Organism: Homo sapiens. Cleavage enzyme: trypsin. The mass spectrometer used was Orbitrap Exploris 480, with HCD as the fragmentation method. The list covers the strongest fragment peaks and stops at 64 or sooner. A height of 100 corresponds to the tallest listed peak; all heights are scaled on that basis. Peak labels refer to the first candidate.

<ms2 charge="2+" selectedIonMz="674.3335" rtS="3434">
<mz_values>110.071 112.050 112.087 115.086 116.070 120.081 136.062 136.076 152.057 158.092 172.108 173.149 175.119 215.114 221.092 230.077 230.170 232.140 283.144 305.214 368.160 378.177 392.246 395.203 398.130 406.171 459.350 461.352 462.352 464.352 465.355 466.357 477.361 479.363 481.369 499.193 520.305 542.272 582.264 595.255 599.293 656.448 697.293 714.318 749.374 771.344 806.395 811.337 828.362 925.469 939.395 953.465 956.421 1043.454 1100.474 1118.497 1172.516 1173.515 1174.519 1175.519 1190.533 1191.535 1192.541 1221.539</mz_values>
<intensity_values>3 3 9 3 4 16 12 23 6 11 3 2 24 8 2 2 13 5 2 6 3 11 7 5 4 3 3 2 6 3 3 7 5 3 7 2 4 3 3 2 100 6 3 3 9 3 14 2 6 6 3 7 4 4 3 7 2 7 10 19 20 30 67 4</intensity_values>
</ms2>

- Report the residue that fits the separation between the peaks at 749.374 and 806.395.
  The distance between the peaks is 57.021, which fits the residue mass of glycine (G), 57.021.

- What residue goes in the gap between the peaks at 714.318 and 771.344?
  Observed 57.026, residue mass 57.021, matched to glycine (G).

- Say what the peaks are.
  m/z 599.29: y5+
m/z 175.12: y1+
m/z 136.08: immonium Y
m/z 120.08: immonium F
m/z 806.40: b6+
m/z 378.18: y3-NH3+
m/z 158.09: y1-NH3+
m/z 112.09: immonium R-NH3
m/z 749.37: b5+
m/z 215.11: y2-NH3+
m/z 392.25: b1+
m/z 953.47: b7+
m/z 828.36: y8+
m/z 305.21: tag ion
m/z 925.47: a7+
m/z 395.20: y3+
m/z 232.14: y2+
m/z 520.31: b2+
m/z 956.42: y9+
m/z 697.29: y6-NH3+
m/z 542.27: y4+
m/z 582.26: y5-NH3+
m/z 714.32: y6+
m/z 771.34: y7+
m/z 939.40: y9-NH3+
m/z 368.16: int. GFY
m/z 406.17: y8-NH3++
m/z 230.08: int. GGD
m/z 221.09: int. YG
m/z 811.34: y8-NH3+

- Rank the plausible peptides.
  (tmtpro)-SQGGDGFYGR (99%)

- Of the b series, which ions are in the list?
  b1, b2, b5, b6 and b7.

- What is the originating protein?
  Rho-associated protein kinase 2 (ROCK2, O75116), residues 264 to 273.

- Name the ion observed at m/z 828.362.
  That peak, m/z 828.362, is y8+: the last 8 residues (GGDGFYGR), charge 1+.

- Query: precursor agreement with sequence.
  m/z (calc) = 674.3343; error = -1.1 ppm.